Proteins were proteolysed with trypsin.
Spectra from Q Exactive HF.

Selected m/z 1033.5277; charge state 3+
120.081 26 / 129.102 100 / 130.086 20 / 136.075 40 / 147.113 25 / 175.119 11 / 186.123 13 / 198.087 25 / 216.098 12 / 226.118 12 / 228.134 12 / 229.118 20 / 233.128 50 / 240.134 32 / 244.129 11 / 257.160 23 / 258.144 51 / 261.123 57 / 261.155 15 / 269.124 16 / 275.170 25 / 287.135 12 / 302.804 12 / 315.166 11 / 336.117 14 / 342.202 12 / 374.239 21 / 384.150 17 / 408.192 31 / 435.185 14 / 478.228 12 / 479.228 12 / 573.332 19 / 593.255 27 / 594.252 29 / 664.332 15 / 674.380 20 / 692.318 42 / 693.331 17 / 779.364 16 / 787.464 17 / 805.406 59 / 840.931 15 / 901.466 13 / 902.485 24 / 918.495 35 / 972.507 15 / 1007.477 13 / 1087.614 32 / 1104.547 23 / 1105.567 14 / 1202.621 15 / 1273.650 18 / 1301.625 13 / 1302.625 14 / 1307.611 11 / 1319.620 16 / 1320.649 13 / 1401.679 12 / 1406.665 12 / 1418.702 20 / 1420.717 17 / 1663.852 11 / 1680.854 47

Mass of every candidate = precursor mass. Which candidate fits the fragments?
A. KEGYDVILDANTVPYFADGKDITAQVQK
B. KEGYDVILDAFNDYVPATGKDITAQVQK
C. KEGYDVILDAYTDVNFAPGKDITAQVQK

A: KEGYDVILDANTVPYFADGKDITAQVQK. Matched fragment ions of the b and y series: 22 for A, 16 for B and 16 for C.

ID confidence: confident
Ion assignments: 129.102 [y_1-H2O]; 805.406 [b_7]; 261.123 [int. PY]; 258.144 [b_2]; 233.128 [int. PY-CO]; 1680.854 [y_15]; 692.318 [b_6]; 136.075 [Y immonium]; 918.495 [b_8]; 1087.614 [y_10]; 240.134 [b_2-H2O]; 408.192 [int. PYF]; 594.252 [int. PYFAD]; 593.255 [b_5]; 120.081 [F immonium]; 275.170 [y_2]; 198.087 [int. NT-H2O]; 147.113 [y_1]; 902.485 [y_8]; 1104.547 [b_10]; 257.160 [y_2-H2O]; 374.239 [y_3]; 674.380 [y_6]; 229.118 [int. LD]; 130.086 [y_1-NH3]; 1418.702 [b_13]; 573.332 [y_5]; 1273.650 [y_12]; 787.464 [y_7]; 1420.717 [y_13]; 269.124 [int. ANT-H2O]; 840.931 [y_15^2]; 1202.621 [y_11]; 664.332 [a_6]; 336.117 [int. GYD]; 1302.625 [b_12-NH3]; 435.185 [int. GYDV]; 186.123 [int. GK]; 901.466 [b_8-NH3]; 1301.625 [b_12-H2O]; 216.098 [int. NT]; 228.134 [int. QV]; 287.135 [int. ANT]; 479.228 [int. PYFA]; 342.202 [int. ILD]; 478.228 [b_4]; 1401.679 [b_13-NH3]; 244.129 [int. KD]; 315.166 [b_3]; 1663.852 [y_15-NH3]